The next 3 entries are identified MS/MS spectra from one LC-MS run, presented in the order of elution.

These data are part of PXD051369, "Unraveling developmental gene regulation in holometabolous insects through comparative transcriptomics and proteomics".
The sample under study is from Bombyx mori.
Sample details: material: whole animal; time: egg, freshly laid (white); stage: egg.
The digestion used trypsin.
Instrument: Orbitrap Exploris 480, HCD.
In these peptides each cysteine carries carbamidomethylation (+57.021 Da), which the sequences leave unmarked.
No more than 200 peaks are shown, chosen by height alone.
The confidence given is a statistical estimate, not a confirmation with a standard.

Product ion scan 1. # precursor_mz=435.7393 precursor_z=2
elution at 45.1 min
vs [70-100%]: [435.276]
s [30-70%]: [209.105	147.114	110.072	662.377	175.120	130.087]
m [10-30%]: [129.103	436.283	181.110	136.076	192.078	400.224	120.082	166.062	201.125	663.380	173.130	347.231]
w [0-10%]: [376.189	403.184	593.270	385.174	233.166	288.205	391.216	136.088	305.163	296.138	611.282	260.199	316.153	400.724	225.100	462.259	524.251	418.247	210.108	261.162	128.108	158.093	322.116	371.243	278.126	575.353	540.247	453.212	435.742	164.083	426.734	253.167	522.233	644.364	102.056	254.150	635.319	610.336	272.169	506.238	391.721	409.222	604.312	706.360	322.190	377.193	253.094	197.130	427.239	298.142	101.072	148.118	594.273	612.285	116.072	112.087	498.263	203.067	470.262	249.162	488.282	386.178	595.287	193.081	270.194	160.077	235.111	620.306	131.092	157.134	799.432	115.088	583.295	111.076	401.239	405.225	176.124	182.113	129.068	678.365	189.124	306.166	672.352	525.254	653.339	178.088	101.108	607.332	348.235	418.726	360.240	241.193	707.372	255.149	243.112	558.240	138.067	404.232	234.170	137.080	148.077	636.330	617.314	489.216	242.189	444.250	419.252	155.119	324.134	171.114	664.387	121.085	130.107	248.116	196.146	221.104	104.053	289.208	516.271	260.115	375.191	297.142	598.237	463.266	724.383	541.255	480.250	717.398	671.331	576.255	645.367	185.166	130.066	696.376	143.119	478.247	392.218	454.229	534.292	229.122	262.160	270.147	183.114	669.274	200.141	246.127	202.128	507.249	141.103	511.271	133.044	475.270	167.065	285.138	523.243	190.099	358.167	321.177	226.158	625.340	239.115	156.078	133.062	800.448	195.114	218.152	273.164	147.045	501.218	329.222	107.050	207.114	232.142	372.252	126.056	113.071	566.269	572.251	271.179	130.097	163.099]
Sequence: AHSLDSIK
P(correct): 99%
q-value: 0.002
Interpreted peaks: 101.11 (imm. K), 110.07 (imm. H), 111.08 (imm. H M+1), 129.10 (y1-H2O), 130.09 (y1-NH3), 131.09 (y1-NH3 M+1), 147.11 (y1), 148.12 (y1 M+1), 173.13 (int SL-CO), 181.11 (a2), 182.11 (a2 M+1), 183.11 (int SL-H2O), 201.13 (int SL), 202.13 (int SL M+1), 203.07 (int DS), 209.11 (b2), 210.11 (b2 M+1), 225.10 (int HS), 229.12 (int LD), 242.19 (y2-H2O), 260.20 (y2), 278.13 (b3-H2O), 296.14 (b3), 297.14 (b3 M+1), 298.14 (int SLD-H2O), 316.15 (int SLD), 329.22 (y3-H2O), 347.23 (y3), 348.24 (y3 M+1), 391.22 (b4-H2O), 392.22 (b4-H2O M+1), 400.22 (y7(2+)), 400.72 (y7(2+) M+1), 403.18 (int SLDS), 409.22 (b4), 426.73 (prec-H2O(2+)), 427.24 (prec-H2O(2+) M+1), 435.74 (prec(2+)), 444.25 (y4-H2O), 453.21 (int HSLD), 462.26 (y4), 463.27 (y4 M+1), 506.24 (b5-H2O), 524.25 (b5), 525.25 (b5 M+1), 593.27 (b6-H2O), 594.27 (b6-H2O M+1), 611.28 (b6), 612.29 (b6 M+1), 644.36 (y6-H2O), 645.37 (y6-H2O M+1), 662.38 (y6), 663.38 (y6 M+1), 664.39 (y6 M+2), 706.36 (b7-H2O), 799.43 (y7)

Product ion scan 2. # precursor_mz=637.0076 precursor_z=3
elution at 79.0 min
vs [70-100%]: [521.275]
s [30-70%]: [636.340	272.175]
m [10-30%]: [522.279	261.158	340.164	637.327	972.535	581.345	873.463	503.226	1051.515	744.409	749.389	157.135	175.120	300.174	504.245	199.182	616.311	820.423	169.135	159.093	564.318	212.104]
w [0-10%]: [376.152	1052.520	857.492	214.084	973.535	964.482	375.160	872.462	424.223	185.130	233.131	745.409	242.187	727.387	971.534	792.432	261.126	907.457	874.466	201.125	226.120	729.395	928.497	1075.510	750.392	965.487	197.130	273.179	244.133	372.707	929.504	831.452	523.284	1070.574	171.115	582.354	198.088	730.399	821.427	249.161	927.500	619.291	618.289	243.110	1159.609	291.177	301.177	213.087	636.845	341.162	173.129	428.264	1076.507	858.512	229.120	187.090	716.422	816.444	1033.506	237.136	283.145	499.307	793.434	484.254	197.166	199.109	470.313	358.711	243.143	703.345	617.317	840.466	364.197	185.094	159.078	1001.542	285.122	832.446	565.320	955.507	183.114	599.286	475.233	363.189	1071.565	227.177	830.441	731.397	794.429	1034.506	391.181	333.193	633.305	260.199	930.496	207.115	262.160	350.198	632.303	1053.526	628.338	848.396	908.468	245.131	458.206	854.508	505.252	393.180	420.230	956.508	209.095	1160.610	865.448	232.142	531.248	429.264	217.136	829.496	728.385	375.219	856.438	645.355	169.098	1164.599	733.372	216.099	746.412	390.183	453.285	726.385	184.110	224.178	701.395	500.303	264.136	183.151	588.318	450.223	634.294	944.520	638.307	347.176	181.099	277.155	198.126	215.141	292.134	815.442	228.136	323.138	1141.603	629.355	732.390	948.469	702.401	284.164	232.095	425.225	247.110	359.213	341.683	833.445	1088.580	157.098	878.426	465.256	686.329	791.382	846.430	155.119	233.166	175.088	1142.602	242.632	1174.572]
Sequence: KLPNQYLSGSALDPYNK selected as M+1
P(correct): 99%
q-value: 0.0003
Interpreted peaks: 157.14 (int AL-CO), 159.08 (int SA), 173.13 (int LS-CO), 183.11 (int LS-H2O), 184.11 (int PN-CO), 185.09 (int DP-CO), 185.13 (int AL), 198.09 (int GSA-H2O), 201.13 (int LS), 212.10 (int PN), 213.09 (int DP), 214.08 (int SGS-H2O), 216.10 (int GSA), 224.18 (b2-H2O), 229.12 (int LD), 232.10 (int SGS), 233.13 (int PY-CO), 242.19 (b2), 243.11 (int NQ), 244.13 (y2-NH3), 249.16 (int YL-CO), 261.13 (int PY), 261.16 (y2), 262.16 (y2 M+1), 277.16 (int YL), 291.18 (b5(2+)), 340.16 (int PNQ), 364.20 (b6-NH3(2+)), 372.71 (b6(2+)), 376.15 (int DPY), 424.22 (y3), 425.23 (y3 M+1), 453.29 (b4), 503.23 (int PNQY), 504.25 (y4-NH3), 505.25 (y4-NH3 M+1), 521.28 (y4), 522.28 (y4 M+1), 523.28 (y4 M+2), 564.32 (b5-NH3), 565.32 (b5-NH3 M+1), 581.35 (b5), 616.31 (int PNQYL), 617.32 (int PNQYL M+1), 618.29 (y5-H2O), 619.29 (y5-H2O M+1), 628.34 (b12-NH3(2+)), 703.35 (int PNQYLS), 727.39 (b6-NH3), 728.39 (b6-NH3 M+1), 744.41 (b6), 745.41 (b6 M+1), 746.41 (b6 M+2), 749.39 (y6), 750.39 (y6 M+1), 820.42 (y7), 821.43 (y7 M+1), 829.50 (a7), 840.47 (b7-NH3), 857.49 (b7), 907.46 (y8), 908.47 (y8 M+1), 927.50 (b8-NH3), 928.50 (b8-NH3 M+1), 929.50 (b8-NH3 M+2), 944.52 (b8), 964.48 (y9), 965.49 (y9 M+1), 1001.54 (b9), 1033.51 (y10-H2O), 1034.51 (y10-H2O M+1), 1051.52 (y10), 1052.52 (y10 M+1), 1053.53 (y10 M+2), 1070.57 (b10-H2O), 1088.58 (b10), 1141.60 (b11-H2O), 1142.60 (b11-H2O M+1), 1159.61 (b11), 1160.61 (b11 M+1), 1164.60 (y11)

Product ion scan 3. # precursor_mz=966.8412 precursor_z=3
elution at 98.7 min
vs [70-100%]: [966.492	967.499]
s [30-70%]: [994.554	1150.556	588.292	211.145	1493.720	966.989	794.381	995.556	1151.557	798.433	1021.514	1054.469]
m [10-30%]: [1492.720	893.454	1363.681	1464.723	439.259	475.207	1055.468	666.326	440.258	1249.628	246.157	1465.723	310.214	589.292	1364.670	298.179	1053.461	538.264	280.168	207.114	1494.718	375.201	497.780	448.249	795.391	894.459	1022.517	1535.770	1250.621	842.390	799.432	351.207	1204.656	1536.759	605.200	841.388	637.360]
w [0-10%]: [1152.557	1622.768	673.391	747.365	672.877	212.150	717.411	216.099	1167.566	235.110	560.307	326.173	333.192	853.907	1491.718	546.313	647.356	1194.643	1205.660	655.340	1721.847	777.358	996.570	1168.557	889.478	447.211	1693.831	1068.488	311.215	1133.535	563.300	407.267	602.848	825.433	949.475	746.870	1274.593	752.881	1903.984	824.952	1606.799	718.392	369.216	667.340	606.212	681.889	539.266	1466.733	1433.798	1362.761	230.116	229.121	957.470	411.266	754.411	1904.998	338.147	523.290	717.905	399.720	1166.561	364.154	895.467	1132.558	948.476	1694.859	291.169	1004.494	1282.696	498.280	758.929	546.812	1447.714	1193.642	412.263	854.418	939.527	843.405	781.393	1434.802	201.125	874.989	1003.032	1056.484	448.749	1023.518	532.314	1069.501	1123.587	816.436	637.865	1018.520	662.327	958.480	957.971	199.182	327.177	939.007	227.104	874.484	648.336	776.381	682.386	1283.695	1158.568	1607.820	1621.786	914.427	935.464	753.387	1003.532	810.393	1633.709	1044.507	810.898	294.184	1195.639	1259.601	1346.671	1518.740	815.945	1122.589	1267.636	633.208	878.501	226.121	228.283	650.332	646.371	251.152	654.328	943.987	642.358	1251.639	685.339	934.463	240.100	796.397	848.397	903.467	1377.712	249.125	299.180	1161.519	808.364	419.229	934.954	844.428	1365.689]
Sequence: AEHHLPLPVPLSAATNVEQVQQYEAR selected as M+1
P(correct): 99%
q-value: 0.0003
Interpreted peaks: 201.13 (int LS), 211.15 (int LP), 212.15 (int LP M+1), 216.10 (int TN), 229.12 (int VE), 230.12 (int SAA), 246.16 (y2), 251.15 (int HL), 280.17 (int PLS-H2O), 294.18 (int PVP), 298.18 (int PLS), 299.18 (int PLS M+1), 310.21 (int LPV), 311.22 (int LPV M+1), 338.15 (b3), 364.15 (int YEA), 369.22 (int PLSA), 375.20 (y3), 399.72 (b7(2+)), 407.27 (int PLPV), 447.21 (a4), 448.25 (b8(2+)), 448.75 (b8(2+) M+1), 475.21 (b4), 497.78 (b9(2+)), 498.28 (b9(2+) M+1), 538.26 (y4), 539.27 (y4 M+1), 546.31 (b10(2+)), 546.81 (b10(2+) M+1), 588.29 (b5), 589.29 (b5 M+1), 602.85 (b11(2+)), 637.36 (b12-H2O(2+)), 637.87 (b12-H2O(2+) M+1), 646.37 (b12(2+)), 666.33 (y5), 667.34 (b6-H2O), 672.88 (b13-H2O(2+)), 681.89 (b13(2+)), 682.39 (b13(2+) M+1), 685.34 (b6), 717.41 (b14(2+)), 758.93 (b15-H2O(2+)), 776.38 (y6-H2O), 777.36 (y6-NH3), 794.38 (y6), 795.39 (y6 M+1), 796.40 (y6 M+2), 798.43 (b7), 799.43 (b7 M+1), 815.95 (b16-H2O(2+)), 816.44 (b16-NH3(2+)), 824.95 (b16(2+)), 874.48 (b17(2+)), 874.99 (b17(2+) M+1), 893.45 (y7), 894.46 (y7 M+1), 895.47 (y7 M+2), 939.01 (b18(2+)), 943.99 (y17-NH3(2+)), 994.55 (b9), 995.56 (b9 M+1), 1003.03 (b19(2+)), 1003.53 (b19(2+) M+1), 1004.49 (y8-NH3), 1021.51 (y8), 1022.52 (y8 M+1), 1023.52 (y8 M+2), 1132.56 (y9-H2O), 1133.54 (y9-NH3), 1150.56 (y9), 1151.56 (y9 M+1), 1152.56 (y9 M+2), 1249.63 (y10), 1250.62 (y10 M+1), 1362.76 (b13), 1363.68 (y11), 1433.80 (b14), 1434.80 (b14 M+1), 1464.72 (y12), 1465.72 (y12 M+1), 1466.73 (y12 M+2), 1518.74 (y13-NH3), 1535.77 (y13), 1606.80 (y14), 1693.83 (y15), 1903.98 (y17), 1905.00 (y17 M+1)